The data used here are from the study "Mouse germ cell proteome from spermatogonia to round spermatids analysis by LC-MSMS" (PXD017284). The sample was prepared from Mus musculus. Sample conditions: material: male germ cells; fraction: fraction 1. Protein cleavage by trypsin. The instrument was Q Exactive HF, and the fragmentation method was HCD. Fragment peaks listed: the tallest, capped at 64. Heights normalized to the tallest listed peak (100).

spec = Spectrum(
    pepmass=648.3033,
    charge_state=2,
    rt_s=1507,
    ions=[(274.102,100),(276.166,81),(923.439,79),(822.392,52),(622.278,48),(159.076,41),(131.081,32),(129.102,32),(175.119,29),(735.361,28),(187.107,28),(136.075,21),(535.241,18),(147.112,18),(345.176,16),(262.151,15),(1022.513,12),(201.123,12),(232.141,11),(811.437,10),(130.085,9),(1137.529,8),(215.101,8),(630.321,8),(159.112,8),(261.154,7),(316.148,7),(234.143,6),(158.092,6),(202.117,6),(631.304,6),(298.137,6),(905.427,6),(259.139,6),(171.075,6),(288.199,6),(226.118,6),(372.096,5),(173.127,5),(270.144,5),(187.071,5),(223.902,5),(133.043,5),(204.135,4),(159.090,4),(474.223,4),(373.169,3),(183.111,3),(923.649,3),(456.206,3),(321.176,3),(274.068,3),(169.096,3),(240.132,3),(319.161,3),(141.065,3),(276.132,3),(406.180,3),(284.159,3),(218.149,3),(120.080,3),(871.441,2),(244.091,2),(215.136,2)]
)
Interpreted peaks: {"131.081": "a2", "141.065": "b2-18", "158.092": "y1-17", "159.076": "b2", "173.127": "VT-28 internal", "175.119": "y1", "183.111": "VT-18 internal", "187.071": "AD internal", "187.107": "DV-28 internal", "201.123": "VT internal", "215.101": "DV internal", "259.139": "y2-17", "274.102": "b3", "276.166": "y2", "298.137": "DVT-18 internal", "316.148": "DVT internal", "345.176": "a4", "373.169": "b4", "456.206": "b5-18", "474.223": "b5", "535.241": "y5", "622.278": "y6", "735.361": "y7", "822.392": "y8", "905.427": "b10", "923.439": "y9", "1022.513": "y10", "1137.529": "y11"}
Assignment: SADVTSLSGSDTR, confident
PTMs: none | Formula: C50H86N16O24 | Intensity explained: 73% | Backbone bonds with an ion: 10 of 12 | Protein match: Phosphatidylinositol 4-phosphate 3-kinase C2 domain-containing subunit alpha (Pik3c2a, Q61194) | Observed mass: 1294.592 Da